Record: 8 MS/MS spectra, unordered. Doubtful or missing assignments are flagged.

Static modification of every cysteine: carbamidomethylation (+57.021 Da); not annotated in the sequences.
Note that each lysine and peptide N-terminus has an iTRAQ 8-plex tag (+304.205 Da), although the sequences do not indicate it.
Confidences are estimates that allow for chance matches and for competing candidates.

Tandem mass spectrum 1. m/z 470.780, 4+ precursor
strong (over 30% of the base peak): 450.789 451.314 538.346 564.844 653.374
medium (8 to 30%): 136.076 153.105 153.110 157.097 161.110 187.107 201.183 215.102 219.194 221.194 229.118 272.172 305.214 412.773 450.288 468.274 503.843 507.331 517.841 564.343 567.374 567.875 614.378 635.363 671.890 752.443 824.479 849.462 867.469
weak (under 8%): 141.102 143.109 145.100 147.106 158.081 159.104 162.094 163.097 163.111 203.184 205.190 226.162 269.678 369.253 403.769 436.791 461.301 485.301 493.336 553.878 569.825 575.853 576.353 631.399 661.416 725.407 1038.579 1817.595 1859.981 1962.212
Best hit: YKIDVDSK (confident)
Ion assignments:
136.08: Imm-Y
187.11: internal-DV-CO
215.10: internal-DV
226.16: y1^2
229.12: internal-ID
269.68: y2^2
305.21: whole tag
450.79: b2^2
451.31: y1
468.27: b1
507.33: b3^2
538.35: y2
564.84: b4^2
614.38: b5^2
635.36: y3-H2O
653.37: y3
661.42: internal-KID
671.89: b6^2
752.44: y4
849.46: y5-H2O
867.47: y5

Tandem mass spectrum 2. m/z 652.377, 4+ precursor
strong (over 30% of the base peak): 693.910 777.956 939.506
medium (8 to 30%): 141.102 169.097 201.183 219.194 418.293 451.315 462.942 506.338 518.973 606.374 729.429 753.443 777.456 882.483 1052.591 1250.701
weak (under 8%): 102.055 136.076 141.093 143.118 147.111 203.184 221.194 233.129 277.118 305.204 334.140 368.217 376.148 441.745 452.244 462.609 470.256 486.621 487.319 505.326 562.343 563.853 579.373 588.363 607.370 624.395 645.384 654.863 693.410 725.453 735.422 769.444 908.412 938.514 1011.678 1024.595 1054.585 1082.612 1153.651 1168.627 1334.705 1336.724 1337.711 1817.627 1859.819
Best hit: LSTFEGIPAPYDKQK (confident)
Ion assignments:
102.06: Imm-E
136.08: Imm-Y
141.10: internal-PA-CO
169.10: internal-PA
277.12: internal-FE
334.14: internal-FEG
376.15: internal-PYD
418.29: b1
451.32: y1
462.94: y6^3
486.62: y7^3
487.32: b2-H2O
505.33: b2
506.34: y3^2
518.97: y8^3
562.34: y2-NH3
563.85: y4^2
579.37: y2
588.36: b3-H2O
606.37: b3
607.37: b3 13C
645.38: y5^2
693.91: y6^2
725.45: a4
729.43: y7^2
753.44: b4
769.44: y8-NH3^2
777.96: y8^2
882.48: b5
939.51: b6
1011.68: y3
1024.60: a7
1052.59: b7

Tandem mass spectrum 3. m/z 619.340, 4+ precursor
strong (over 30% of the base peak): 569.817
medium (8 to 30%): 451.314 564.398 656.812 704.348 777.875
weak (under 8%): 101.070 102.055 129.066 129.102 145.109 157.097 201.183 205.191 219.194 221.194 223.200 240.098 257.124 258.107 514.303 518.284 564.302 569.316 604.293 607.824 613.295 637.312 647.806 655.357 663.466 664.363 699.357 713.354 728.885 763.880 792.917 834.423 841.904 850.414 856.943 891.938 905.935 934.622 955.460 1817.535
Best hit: unassigned

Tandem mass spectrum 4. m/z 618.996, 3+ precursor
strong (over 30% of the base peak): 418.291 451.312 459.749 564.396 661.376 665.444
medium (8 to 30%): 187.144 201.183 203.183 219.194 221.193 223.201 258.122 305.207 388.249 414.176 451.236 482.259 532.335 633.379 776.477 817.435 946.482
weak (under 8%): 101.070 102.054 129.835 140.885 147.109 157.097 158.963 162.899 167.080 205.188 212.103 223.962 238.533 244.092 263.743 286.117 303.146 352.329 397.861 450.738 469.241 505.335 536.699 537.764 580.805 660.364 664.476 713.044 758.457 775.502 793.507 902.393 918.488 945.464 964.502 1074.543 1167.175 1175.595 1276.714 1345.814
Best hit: INES(+79.97)SFQTLK (tentative); else INESS(+79.97)FQTLK (tentative)
The doubt is over which residue is modified.
Ion assignments, assuming the first:
101.07: Imm-Q
102.05: Imm-E
244.09: internal-NE
305.21: whole tag
388.25: y4-H2O^2
418.29: b1
451.31: y1
532.34: b2
564.40: y2
633.38: a3
661.38: b3
665.44: y3
776.48: y4-NH3
793.51: y4
817.44: b5-H3PO4
964.50: b6-H3PO4

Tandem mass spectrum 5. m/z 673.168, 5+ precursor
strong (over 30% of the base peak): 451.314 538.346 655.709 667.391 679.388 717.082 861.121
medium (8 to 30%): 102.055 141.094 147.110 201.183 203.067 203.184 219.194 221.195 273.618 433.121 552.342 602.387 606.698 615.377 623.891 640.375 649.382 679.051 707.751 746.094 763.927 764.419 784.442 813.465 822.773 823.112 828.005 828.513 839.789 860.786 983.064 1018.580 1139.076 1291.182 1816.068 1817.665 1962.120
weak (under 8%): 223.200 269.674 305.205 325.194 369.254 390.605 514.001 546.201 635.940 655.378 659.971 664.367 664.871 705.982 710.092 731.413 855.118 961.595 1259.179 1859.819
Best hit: KKQIEDYM(+15.99)ALSDDDLESK at M+1 (confident)
Ion assignments:
102.06: Imm-E
203.07: internal-SD
269.67: y2^2
325.19: y3-H2O^2
369.25: b1^2
390.61: b2^3
433.12: internal-SDDD
451.31: y1
514.00: b5^3
538.35: y2
552.34: b6^3
606.70: b7^3
649.38: y3-H2O
655.71: b8^3
667.39: y3
679.39: b9^3
705.98: b4^2
717.08: b10^3
746.09: b11^3
784.44: b12^3
822.77: b13^3
823.11: b13^3 13C
828.01: b6^2
828.51: b6^2 13C
861.12: b14^3
983.06: b8^2
1018.58: b9^2
1291.18: b14^2

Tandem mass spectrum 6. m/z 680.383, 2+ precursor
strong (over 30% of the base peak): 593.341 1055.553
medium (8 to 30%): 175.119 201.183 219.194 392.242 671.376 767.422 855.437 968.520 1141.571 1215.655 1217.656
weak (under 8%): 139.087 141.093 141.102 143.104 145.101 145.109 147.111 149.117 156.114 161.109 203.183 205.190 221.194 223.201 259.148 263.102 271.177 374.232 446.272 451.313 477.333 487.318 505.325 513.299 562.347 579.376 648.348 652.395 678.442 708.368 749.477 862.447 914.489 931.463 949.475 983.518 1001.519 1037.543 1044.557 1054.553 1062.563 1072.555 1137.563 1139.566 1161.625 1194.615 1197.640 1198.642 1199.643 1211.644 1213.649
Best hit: SIFDFSAIR (confident)
Ion assignments:
175.12: y1
263.10: internal-FD
271.18: y2-NH3
392.24: b1
446.27: y4
477.33: a2
487.32: b2-H2O
505.33: b2
593.34: y5
652.40: b3
671.38: precursor-H2O^2
708.37: y6
767.42: b4
855.44: y7
914.49: b5
968.52: y8
983.52: b6-H2O
1001.52: b6
1044.56: a7
1054.55: b7-H2O
1072.56: b7

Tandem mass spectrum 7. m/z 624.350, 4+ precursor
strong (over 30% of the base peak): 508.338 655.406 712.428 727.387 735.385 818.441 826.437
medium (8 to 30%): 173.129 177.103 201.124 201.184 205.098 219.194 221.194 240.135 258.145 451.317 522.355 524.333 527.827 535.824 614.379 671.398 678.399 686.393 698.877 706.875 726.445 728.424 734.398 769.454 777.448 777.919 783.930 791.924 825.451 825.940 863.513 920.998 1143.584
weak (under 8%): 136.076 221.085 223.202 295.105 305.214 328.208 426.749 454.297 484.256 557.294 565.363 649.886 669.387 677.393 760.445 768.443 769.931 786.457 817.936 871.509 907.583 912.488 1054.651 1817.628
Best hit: KS(+79.97)TFP(+15.99)FGISLGFGK (tentative); else KST(+79.97)FP(+15.99)FGISLGFGK (tentative)
The doubt is over which residue is modified.
Ion assignments, assuming the first:
173.13: internal-IS-CO
177.10: internal-FG-CO
201.12: internal-IS
205.10: internal-FG
240.14: internal-GIS-H2O
258.15: internal-GIS
305.21: whole tag
328.21: y3^2
451.32: y1
454.30: b3-H3PO4^2
508.34: y2
527.83: b4-H3PO4^2
655.41: y3
686.39: b7-H3PO4^2
706.88: b6^2
712.43: y4
735.39: b7^2
786.46: b9-H3PO4^2
791.92: b8^2
826.44: b9-H2O^2
871.51: b11-H3PO4^2
907.58: b3-H3PO4
1054.65: b4-H3PO4

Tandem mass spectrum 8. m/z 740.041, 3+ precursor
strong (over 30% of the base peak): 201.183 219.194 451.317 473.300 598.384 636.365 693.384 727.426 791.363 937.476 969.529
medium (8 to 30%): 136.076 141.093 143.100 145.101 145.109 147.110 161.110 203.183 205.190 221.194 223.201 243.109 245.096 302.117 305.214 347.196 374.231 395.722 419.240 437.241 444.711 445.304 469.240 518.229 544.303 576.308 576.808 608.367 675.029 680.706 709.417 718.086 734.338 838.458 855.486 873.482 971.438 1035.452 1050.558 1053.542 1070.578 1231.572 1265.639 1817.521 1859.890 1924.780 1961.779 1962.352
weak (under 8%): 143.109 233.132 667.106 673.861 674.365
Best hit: S(+79.97)VYGPM(+15.99)LTNQEFK (confident)
Ion assignments:
136.08: Imm-Y
243.11: internal-NQ
245.10: internal-PM(+15.99)
302.12: internal-GPM(+15.99)
305.21: whole tag
419.24: y4-H2O^2
451.32: y1
473.30: b2-H3PO4
598.38: y2
636.37: b3-H3PO4
693.38: b4-H3PO4
709.42: y3-H2O
727.43: y3
734.34: b3
791.36: b4
838.46: y4-NH3
855.49: y4
937.48: b6-H3PO4
969.53: y5
1035.45: b6
1050.56: b7-H3PO4
1053.54: y6-NH3
1070.58: y6
1231.57: b8-H2O
1265.64: b9-H3PO4

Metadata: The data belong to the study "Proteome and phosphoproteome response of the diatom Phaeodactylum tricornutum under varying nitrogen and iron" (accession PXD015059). Origin (species): Phaeodactylum tricornutum. Tandem mass spectra were obtained on LTQ Orbitrap Velos.